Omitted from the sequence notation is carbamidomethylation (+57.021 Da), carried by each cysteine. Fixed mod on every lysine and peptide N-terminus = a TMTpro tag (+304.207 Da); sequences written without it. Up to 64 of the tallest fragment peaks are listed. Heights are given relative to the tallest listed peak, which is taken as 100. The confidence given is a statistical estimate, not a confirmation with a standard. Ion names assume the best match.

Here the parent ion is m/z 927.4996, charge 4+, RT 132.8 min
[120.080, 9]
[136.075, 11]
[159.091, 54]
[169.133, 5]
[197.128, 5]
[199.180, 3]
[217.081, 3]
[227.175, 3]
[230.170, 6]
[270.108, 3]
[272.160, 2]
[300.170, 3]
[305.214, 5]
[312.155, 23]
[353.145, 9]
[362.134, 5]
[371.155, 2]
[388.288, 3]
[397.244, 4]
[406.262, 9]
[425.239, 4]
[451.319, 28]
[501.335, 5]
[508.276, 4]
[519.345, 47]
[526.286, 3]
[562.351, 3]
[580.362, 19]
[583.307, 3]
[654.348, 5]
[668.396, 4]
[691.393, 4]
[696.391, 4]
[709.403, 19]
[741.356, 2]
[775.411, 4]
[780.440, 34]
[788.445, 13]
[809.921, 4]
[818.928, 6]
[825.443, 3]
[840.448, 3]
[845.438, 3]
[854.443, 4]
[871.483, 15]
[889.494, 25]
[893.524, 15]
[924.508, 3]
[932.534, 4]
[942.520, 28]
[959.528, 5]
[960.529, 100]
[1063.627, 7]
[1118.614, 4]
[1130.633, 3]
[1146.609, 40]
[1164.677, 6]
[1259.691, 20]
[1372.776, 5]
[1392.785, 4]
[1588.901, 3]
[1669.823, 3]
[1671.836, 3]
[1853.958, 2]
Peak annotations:
120.080,F immonium
136.075,Y immonium
159.091,W immonium
169.133,internal PV-CO
197.128,internal PV
199.180,internal LL-CO
217.081,internal DT
227.175,internal LL
270.108,internal PGD
272.160,internal LTG
300.170,internal WL
305.214,whole tag
312.155,internal PVD
371.155,internal PGDT
406.262,b1
425.239,internal PVDL
451.319,y1
501.335,b2-H2O
519.345,b2
526.286,internal PVDLT
562.351,y2-H2O
580.362,y2
583.307,internal PVDLTG
691.393,y3-H2O
709.403,y3
780.440,y4
788.445,b5
871.483,b6-H2O
889.494,b6
893.524,y5
932.534,a7
942.520,b7-H2O
960.529,b7
1063.627,y7
1118.614,a8
1146.609,b8
1164.677,y8
1259.691,b9
1372.776,b10
1392.785,y10
1588.901,y12
Candidates, best first:
1) TIPGDTAWLLYDTYGFPVDLTGLIAEEK, 0.99
Monoisotopic mass: 3705.9679 Da | Error: +0.4 ppm | Explained intensity: 87% | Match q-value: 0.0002 | Source protein: Alanine--tRNA ligase, cytoplasmic (Aars1, Q8BGQ7) | Residues the ladder does not order: P3-D5, Y11-F16, P17-V18, D19-L20, G22-L23

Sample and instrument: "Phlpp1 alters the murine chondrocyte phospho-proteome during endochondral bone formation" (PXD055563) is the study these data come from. The specimen is from Mus musculus. Digested with trypsin. Instrument = Orbitrap Fusion Lumos.